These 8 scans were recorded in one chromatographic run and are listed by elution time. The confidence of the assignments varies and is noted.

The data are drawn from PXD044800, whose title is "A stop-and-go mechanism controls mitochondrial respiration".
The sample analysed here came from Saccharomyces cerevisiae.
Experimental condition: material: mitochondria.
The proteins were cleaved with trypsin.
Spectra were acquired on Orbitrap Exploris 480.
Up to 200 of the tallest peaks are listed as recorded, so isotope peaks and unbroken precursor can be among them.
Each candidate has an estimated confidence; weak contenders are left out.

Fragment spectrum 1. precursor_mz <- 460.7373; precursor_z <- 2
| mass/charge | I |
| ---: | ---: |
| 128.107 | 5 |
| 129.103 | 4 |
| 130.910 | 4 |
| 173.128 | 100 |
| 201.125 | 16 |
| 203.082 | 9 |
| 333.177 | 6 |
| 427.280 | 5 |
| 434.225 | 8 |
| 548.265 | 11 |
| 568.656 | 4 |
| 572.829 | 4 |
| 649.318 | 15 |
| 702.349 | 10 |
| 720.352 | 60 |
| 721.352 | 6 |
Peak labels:
  173.13 a2
  720.35 y7
  201.13 b2
  649.32 y6
  548.27 y5
  702.35 y7-H2O
  434.23 y4
  333.18 y3
  721.35 y7 iso1
  129.10 y1-H2O
Peptide matches:
1. SIATNTGT[Formyl]K, 80%
2. SIATNT[Formyl]GTK, 10%
Localization is not certain.
Protein match: Prohibitin-1 (PHB1, P40961)
Observed mass: 919.460 Da

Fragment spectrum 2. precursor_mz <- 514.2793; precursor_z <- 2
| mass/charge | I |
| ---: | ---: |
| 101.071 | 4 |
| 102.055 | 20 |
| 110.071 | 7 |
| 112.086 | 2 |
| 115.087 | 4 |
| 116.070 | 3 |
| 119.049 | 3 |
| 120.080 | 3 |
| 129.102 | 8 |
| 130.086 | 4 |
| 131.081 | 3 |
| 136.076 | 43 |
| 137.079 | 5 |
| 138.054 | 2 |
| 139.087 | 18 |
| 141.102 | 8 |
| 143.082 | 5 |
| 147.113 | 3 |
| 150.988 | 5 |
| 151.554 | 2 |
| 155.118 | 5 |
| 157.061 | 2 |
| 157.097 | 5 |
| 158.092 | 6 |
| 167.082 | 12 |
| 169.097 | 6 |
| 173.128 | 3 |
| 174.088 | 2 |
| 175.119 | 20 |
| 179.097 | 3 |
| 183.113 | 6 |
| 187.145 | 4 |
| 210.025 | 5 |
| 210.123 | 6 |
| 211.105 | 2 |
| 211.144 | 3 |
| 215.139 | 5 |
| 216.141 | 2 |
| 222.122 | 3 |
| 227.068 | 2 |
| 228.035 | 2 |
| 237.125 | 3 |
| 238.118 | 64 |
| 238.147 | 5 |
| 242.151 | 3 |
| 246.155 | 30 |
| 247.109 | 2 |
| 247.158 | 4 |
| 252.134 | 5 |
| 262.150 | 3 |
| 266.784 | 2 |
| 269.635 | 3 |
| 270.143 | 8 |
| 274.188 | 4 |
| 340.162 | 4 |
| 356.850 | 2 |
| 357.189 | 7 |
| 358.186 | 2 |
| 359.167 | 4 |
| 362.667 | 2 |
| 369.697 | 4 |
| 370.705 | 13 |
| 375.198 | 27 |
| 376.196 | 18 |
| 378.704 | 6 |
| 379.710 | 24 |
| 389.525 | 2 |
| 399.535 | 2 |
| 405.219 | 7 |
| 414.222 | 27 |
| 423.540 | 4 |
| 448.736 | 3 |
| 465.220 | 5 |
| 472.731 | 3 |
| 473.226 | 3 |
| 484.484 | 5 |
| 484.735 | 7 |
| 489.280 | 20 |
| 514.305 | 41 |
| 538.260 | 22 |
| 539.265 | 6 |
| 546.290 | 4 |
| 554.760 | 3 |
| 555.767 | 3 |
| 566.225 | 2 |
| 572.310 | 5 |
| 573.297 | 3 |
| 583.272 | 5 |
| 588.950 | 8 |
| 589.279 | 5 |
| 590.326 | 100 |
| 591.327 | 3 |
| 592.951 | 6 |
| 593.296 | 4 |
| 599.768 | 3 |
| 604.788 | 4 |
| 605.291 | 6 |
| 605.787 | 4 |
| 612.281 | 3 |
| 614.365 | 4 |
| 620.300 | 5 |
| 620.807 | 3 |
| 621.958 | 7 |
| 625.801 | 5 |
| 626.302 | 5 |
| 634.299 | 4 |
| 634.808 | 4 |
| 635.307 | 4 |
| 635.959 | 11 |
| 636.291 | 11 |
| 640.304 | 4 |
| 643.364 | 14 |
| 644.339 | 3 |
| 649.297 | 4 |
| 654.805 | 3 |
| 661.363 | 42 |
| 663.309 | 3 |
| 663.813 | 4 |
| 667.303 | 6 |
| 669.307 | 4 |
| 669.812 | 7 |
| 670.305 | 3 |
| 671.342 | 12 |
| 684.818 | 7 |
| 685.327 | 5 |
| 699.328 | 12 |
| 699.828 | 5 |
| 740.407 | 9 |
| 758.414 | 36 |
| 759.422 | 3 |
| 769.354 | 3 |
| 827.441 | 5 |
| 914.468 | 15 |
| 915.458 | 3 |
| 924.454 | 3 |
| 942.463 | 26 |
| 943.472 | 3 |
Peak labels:
  590.33 y5
  238.12 int. S[Dehydrated]PA
  661.36 y6
  758.41 y7
  414.22 y8^2
  379.71 y7^2
  175.12 y1
  489.28 y4
  139.09 int. S[Dehydrated]P-CO
  376.20 y3
  914.47 y9
  370.71 y7-H2O^2
  167.08 int. S[Dehydrated]P
  740.41 y7-H2O
  141.10 int. PA-CO
  270.14 b3
  405.22 y8-H2O^2
  183.11 b2-H2O
  169.10 int. PA
  158.09 y1-NH3
  215.14 int. TL
  572.31 y5-H2O
  827.44 y8
  252.13 b3-H2O
  187.15 int. TL-CO
  359.17 y3-NH3
  591.33 y5 iso1
  644.34 y6-NH3
  262.15 y2
  573.30 y5-NH3
  759.42 y7 iso1
  448.74 y9-H2O^2
  242.15 a3
  173.13 a2
  157.06 int. SS[Dehydrated]
  358.19 y3-H2O
  112.09 R-NH3 immonium
Peptide matches:
1. LSS[Dehydrated]PATLNSR, 85%
PTMs: dehydration on S3
Theoretical neutral mass: 1026.5458 Da
Precursor mass error: -1.7 ppm
Intensity explained: 46%
Protein match: Trypsin (P00761)
Observed mass: 1026.544 Da

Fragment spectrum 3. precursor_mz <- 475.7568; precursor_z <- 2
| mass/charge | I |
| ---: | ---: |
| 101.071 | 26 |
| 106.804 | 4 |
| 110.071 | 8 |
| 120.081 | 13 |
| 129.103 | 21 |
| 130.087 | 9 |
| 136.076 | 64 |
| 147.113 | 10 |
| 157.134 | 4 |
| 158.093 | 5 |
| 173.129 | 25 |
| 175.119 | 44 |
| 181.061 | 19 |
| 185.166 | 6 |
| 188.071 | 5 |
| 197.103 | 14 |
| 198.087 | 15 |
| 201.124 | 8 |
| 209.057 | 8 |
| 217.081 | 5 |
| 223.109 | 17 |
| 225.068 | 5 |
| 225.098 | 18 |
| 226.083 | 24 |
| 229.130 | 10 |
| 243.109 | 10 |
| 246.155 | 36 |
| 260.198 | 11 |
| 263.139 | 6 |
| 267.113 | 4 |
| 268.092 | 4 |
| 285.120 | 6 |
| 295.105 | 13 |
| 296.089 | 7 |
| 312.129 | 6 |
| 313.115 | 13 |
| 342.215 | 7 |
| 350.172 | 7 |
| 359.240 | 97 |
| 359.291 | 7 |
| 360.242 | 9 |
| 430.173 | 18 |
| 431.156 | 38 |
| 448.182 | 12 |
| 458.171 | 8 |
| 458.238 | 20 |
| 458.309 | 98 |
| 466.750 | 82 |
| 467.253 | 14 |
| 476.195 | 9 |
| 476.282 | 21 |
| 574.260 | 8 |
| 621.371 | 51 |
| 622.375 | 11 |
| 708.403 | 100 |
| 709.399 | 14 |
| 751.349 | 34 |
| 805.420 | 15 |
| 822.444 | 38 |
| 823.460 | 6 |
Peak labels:
  708.40 y6
  458.31 y4
  359.24 y3
  466.75 p-H2O^2
  136.08 Y immonium
  621.37 y5
  175.12 y1
  822.44 y7
  246.16 y2
  101.07 a1
  226.08 b2-NH3
  225.10 b2-H2O
  805.42 y7-NH3
  467.25 p-H2O^2 iso1
  313.12 b3-NH3
  622.38 y5 iso1
  243.11 b2
  229.13 y2-NH3
  360.24 y3 iso1
  574.26 b5-H2O
  342.22 y3-NH3
  350.17 int. SYV
  312.13 b3-H2O
  263.14 int. YV
  158.09 y1-NH3
Peptide matches:
1. QNSYVLAR, 99%
PTMs: none
Theoretical neutral mass: 949.4981 Da
Precursor mass error: +1.0 ppm
Intensity explained: 65%
Protein match: Accumulation of dyads protein 2 (ADY2, P25613)
Observed mass: 949.499 Da

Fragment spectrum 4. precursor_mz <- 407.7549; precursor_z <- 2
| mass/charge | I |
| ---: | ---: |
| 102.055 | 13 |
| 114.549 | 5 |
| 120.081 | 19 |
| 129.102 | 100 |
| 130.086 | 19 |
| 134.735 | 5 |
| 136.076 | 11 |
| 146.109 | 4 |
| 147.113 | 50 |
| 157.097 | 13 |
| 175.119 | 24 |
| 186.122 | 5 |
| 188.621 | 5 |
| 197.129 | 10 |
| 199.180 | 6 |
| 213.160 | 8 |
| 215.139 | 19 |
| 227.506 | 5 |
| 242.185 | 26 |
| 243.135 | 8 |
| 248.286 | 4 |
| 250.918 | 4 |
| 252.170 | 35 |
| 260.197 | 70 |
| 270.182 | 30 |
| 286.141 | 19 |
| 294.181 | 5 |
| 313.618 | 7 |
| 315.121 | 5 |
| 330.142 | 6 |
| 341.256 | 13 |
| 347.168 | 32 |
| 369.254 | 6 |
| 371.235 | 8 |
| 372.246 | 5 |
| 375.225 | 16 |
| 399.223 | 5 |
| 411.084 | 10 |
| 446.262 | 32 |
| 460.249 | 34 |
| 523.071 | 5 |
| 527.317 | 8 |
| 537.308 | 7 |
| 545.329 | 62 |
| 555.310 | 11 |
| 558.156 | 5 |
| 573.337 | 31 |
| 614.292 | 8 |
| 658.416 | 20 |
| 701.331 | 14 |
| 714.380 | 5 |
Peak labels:
  129.10 a1
  260.20 y2
  545.33 y5
  147.11 y1
  252.17 b2-H2O
  446.26 y4
  270.18 b2
  242.19 a2
  658.42 y6
  286.14 int. VAD
  130.09 y1-NH3
  375.23 y3
  341.26 a3
  157.10 b1
  555.31 b5
  527.32 y5-H2O
  213.16 int. IV
  537.31 b5-H2O
  369.25 b3
  399.22 int. IVAD
Peptide matches:
1. [Formyl]-KIVADLK, 90%
PTMs: formylation on the N-terminus
Theoretical neutral mass: 813.4960 Da
Precursor mass error: -0.9 ppm
Intensity explained: 63%
Protein match: Cytochrome b-c1 complex subunit 2, mitochondrial (QCR2, P07257)
Observed mass: 813.495 Da

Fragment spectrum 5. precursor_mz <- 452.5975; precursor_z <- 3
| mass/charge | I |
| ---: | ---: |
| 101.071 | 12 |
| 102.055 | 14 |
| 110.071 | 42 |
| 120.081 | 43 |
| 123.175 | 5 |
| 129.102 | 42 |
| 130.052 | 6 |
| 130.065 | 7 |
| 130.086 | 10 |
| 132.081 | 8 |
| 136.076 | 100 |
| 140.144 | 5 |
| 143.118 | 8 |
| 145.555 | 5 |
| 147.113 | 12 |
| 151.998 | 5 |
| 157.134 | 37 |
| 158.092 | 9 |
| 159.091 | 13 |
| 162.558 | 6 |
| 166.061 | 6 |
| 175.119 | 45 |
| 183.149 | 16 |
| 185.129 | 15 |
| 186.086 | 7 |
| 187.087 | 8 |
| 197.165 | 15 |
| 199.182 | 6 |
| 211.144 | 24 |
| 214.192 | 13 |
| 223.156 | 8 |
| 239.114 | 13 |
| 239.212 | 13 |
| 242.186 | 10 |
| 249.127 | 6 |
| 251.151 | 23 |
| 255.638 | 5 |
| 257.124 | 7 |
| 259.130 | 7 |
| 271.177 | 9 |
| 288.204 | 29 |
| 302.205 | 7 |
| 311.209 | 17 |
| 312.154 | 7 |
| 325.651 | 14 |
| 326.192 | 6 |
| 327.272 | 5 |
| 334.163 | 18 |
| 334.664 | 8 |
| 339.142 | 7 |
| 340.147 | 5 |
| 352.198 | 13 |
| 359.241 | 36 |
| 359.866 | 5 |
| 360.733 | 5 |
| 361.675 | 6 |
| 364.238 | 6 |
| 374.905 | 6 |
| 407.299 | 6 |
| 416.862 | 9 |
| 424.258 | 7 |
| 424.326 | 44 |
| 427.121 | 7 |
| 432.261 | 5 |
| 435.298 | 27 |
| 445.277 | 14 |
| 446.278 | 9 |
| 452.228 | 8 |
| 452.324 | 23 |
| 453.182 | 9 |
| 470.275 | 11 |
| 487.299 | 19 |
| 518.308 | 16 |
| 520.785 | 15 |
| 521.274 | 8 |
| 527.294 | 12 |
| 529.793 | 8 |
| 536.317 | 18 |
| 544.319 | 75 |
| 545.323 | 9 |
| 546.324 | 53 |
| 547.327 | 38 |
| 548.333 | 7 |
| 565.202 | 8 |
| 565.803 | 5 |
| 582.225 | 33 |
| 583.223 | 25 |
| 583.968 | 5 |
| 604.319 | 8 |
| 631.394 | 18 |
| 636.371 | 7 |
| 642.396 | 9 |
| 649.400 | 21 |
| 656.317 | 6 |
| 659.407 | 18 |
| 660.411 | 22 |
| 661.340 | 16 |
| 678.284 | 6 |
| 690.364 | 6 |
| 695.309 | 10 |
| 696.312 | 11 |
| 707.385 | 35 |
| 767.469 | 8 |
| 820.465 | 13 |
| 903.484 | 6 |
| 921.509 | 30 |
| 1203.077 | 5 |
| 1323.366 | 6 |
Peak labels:
  136.08 Y immonium
  544.32 y5
  175.12 y1
  110.07 H immonium
  157.13 a2
  359.24 y3
  707.39 y6
  921.51 y8
  288.20 y2
  251.15 int. LH
  649.40 b6
  487.30 y4
  536.32 b5
  631.39 b6-H2O
  518.31 b5-H2O
  520.79 y9-H2O^2
  185.13 b2
  239.11 int. HT
  820.47 y7
  352.20 int. LHT
  101.07 Q immonium
  527.29 y5-NH3
  470.28 y4-NH3
  271.18 y2-NH3
  545.32 y5 iso1
  158.09 y1-NH3
  529.79 y9^2
  223.16 int. LH-CO
  521.27 y9-NH3^2
  257.12 int. GQA
  186.09 int. GQ
  690.36 y6-NH3
Peptide matches:
1. ALLHTLYGQALR, 99%
PTMs: none
Theoretical neutral mass: 1354.7721 Da
Precursor mass error: -1.1 ppm
Intensity explained: 44%
Protein match: Succinate dehydrogenase [ubiquinone] flavoprotein subunit, mitochondrial (SDH1, Q00711)
Observed mass: 1354.771 Da

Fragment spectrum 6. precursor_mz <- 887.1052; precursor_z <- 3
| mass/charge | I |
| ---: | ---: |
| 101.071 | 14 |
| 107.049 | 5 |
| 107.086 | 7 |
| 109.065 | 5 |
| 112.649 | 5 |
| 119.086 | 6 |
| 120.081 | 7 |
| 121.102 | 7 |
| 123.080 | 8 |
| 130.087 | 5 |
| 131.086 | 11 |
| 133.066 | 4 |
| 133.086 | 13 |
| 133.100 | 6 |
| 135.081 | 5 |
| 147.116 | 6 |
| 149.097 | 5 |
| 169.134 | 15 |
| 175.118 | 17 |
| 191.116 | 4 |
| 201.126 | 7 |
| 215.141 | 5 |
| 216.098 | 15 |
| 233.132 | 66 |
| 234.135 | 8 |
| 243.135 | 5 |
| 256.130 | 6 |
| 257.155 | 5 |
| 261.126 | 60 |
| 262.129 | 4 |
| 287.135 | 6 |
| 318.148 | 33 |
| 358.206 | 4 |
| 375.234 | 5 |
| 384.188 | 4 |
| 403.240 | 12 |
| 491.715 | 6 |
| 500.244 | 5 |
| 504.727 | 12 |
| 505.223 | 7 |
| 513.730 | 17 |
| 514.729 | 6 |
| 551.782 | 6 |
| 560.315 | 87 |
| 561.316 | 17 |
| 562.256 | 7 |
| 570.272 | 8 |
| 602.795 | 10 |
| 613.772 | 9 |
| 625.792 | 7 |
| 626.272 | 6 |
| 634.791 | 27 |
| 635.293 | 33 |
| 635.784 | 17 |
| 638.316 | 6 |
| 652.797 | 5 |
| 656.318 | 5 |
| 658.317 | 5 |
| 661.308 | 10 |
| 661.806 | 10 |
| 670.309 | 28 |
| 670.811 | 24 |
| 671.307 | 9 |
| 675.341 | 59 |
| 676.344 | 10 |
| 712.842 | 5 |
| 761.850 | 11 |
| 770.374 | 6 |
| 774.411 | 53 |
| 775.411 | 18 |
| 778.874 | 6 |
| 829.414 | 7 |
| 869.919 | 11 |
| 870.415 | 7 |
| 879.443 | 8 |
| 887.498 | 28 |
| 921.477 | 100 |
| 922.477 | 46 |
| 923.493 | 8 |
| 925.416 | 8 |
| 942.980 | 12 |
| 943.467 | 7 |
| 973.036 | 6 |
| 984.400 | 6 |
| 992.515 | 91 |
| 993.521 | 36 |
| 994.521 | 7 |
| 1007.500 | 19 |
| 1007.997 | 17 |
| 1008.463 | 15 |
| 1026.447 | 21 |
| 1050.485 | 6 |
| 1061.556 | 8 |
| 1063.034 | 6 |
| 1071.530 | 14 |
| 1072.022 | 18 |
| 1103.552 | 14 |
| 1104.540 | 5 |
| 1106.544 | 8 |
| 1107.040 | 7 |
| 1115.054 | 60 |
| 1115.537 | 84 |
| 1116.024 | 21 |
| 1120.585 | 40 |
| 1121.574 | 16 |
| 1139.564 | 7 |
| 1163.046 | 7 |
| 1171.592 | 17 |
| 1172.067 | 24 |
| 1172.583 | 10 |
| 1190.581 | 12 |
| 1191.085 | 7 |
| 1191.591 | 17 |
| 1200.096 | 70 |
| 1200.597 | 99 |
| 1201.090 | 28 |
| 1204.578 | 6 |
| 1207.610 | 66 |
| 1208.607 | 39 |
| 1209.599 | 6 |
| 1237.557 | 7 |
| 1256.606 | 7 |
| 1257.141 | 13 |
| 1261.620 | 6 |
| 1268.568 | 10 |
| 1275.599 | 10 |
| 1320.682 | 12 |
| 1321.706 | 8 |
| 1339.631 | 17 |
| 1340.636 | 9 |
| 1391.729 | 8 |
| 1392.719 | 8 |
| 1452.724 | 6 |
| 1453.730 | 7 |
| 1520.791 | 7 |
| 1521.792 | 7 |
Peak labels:
  921.48 y8
  1200.60 y22^2 iso1
  992.52 y9
  560.32 y5
  1200.10 y22^2
  1207.61 y11
  233.13 a2
  1115.05 y20^2
  261.13 b2
  675.34 y6
  774.41 y7
  922.48 y8 iso1
  1120.59 y10
  1208.61 y11 iso1
  993.52 y9 iso1
  318.15 b3
  1201.09 y22^2 iso2
  1026.45 b9
  1007.50 y18^2
  1072.02 y19^2 iso1
  775.41 y7 iso1
  1171.59 y21^2
  1191.59 y22-NH3^2
  561.32 y5 iso1
  1008.00 y18^2 iso1
  175.12 y1
  1339.63 b12
  1008.46 b9-H2O
  216.10 int. SQ
  1071.53 y19^2
  101.07 Q immonium
  1103.55 y10-NH3
  1190.58 y11-NH3
  1320.68 y12
  1268.57 b11
  676.34 y6 iso1
  1340.64 b12 iso1
  1106.54 y20-NH3^2
  1391.73 y13
  234.14 a2 iso1
  925.42 b8
  994.52 y9 iso2
  1521.79 y14 iso1
  120.08 F immonium
  201.13 int. LS
  1520.79 y14
  1453.73 b13 iso1
  1107.04 y20-NH3^2 iso1
  1452.72 b13
  1063.03 y19-NH3^2
  551.78 y10-H2O^2
  287.14 int. SQA
  1204.58 b11-CH4SO
  375.23 y3
  658.32 y6-NH3
  243.14 int. IE
  215.14 int. TI
  262.13 b2 iso1
  358.21 y3-NH3
Peptide matches:
1. M[Oxidation]LGLSQEQTIEALSQAFVDGQSLR plus a sodium ion in place of a proton (+21.982 Da), site not determined, 90%
Protein match: Probable 2-methylcitrate dehydratase (PDH1, Q12428)
Observed mass: 2658.294 Da

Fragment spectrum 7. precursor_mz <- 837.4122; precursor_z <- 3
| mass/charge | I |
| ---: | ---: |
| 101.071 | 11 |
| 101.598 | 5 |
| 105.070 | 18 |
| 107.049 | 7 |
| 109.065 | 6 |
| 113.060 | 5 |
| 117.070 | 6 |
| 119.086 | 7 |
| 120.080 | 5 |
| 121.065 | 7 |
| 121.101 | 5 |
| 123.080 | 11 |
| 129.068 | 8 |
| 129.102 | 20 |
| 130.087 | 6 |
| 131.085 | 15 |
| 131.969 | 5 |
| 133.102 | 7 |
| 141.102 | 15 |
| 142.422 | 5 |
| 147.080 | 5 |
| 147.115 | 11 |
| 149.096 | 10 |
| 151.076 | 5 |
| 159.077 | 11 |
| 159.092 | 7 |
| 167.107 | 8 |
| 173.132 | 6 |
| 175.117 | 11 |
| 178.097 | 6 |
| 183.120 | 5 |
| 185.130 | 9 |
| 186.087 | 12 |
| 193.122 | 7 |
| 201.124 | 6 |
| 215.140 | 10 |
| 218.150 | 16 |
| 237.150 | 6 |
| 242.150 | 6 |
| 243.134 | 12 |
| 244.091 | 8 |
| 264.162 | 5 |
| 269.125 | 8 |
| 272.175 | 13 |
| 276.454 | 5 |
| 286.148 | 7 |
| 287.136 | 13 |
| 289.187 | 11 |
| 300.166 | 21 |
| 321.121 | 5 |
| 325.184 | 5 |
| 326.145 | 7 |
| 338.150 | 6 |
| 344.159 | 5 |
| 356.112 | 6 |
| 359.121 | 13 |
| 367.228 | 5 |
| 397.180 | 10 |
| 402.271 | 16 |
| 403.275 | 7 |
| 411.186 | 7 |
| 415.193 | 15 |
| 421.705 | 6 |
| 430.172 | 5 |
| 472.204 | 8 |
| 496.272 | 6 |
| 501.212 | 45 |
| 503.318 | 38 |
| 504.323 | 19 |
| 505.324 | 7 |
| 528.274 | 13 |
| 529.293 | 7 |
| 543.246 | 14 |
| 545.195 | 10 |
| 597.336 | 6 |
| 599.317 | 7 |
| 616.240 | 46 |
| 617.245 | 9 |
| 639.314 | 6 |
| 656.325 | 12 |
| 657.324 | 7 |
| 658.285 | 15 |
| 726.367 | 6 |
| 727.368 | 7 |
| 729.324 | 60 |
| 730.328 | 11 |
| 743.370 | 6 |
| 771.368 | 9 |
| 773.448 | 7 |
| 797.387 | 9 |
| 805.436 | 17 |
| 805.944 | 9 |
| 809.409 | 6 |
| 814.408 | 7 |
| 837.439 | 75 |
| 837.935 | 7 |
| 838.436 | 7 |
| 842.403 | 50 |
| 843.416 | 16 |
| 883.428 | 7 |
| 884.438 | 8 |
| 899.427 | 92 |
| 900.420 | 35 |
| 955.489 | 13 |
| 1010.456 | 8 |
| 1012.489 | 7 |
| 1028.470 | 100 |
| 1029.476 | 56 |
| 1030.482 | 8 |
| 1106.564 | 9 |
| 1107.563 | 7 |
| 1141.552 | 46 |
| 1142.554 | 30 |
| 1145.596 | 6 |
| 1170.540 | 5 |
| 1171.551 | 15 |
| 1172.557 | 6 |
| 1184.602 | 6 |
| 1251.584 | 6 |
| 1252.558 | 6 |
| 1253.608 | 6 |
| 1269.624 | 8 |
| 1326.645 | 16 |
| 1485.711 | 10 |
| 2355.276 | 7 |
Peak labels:
  1028.47 y8
  899.43 y7
  729.32 y5
  1029.48 y8 iso1
  842.40 b7
  1141.55 y9
  616.24 y4
  501.21 y3
  1142.55 y9 iso1
  300.17 b2
  1326.65 y11
  658.29 b5
  415.19 b3
  543.25 b4
  955.49 b8
  287.14 int. TGQ
  272.18 a2
  359.12 int. DQD
  243.13 int. IE
  186.09 int. GQ
  159.08 int. GT
  175.12 y1
  730.33 y5 iso1
  101.07 Q immonium
  397.18 b3-H2O
  545.20 int. WDQD
  215.14 int. IE-CO
  617.25 y4 iso1
  185.13 int. IA
  771.37 b6
  1010.46 y8-H2O
  244.09 int. DQ
  269.13 int. TGQ-H2O
  472.20 int. DQDI
  1269.62 y10
  1030.48 y8 iso2
  159.09 W immonium
  814.41 a7
  242.15 int. QI
  338.15 y2
  1184.60 b11
  1251.58 y10-H2O
  743.37 a6
  421.71 y6^2
  430.17 int. WDQ
  321.12 y2-NH3
Peptide matches:
1. LWDQDIAIAGTGQIEGLLDYM[Dioxidation]R, 90%
PTMs: dioxidation on M21
Theoretical neutral mass: 2509.2159 Da
Precursor mass error: -0.4 ppm
Intensity explained: 54%
Protein match: Cytochrome b-c1 complex subunit 1, mitochondrial (COR1, P07256)
Observed mass: 2509.215 Da

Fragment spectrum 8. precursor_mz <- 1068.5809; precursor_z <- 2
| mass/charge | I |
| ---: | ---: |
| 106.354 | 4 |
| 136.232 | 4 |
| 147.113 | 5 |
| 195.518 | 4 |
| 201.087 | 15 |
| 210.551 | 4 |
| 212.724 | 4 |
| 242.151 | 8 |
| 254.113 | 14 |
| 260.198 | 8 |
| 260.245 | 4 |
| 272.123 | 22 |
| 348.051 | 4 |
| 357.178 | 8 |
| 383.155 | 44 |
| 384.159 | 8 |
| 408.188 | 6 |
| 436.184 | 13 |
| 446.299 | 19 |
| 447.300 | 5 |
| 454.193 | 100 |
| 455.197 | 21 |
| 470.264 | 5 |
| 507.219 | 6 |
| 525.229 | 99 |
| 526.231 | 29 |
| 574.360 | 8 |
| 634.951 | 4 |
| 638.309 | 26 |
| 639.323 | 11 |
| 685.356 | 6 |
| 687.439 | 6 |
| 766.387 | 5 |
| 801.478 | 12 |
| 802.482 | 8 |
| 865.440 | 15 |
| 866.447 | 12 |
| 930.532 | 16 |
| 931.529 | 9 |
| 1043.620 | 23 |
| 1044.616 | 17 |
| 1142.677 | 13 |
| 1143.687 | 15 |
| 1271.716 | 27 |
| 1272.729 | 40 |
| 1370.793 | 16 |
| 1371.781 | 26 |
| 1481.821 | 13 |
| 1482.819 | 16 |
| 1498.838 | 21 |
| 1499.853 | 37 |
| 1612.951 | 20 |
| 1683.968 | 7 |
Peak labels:
  454.19 b5
  525.23 b6
  383.16 b4
  1272.73 y11 iso1
  1499.85 y13 iso1
  526.23 b6 iso1
  1271.72 y11
  638.31 b7
  1043.62 y9
  272.12 b3
  455.20 b5 iso1
  1498.84 y13
  446.30 y4
  1044.62 y9 iso1
  930.53 y8
  1482.82 y13-NH3 iso1
  1370.79 y12
  201.09 b2
  1143.69 y10 iso1
  865.44 b9
  254.11 b3-H2O
  1142.68 y10
  1481.82 y13-NH3
  436.18 b5-H2O
  801.48 y7
  866.45 b9 iso1
  931.53 y8 iso1
  802.48 y7 iso1
  574.36 y5
  260.20 y2
  357.18 int. QVE
  384.16 b4 iso1
  242.15 int. IQ
  687.44 y6
  507.22 b6-H2O
  470.26 int. IQVE
  766.39 b8
  447.30 y4 iso1
  147.11 y1
Peptide matches:
1. EAAE[Dehydrated]AAIQVEVLENLQSVLK, 85%
PTMs: dehydration on E4
Theoretical neutral mass: 2135.1474 Da
Precursor mass error: -0.1 ppm
Intensity explained: 88%
Protein match: ATP synthase subunit delta, mitochondrial (ATP16, Q12165)
Observed mass: 2135.147 Da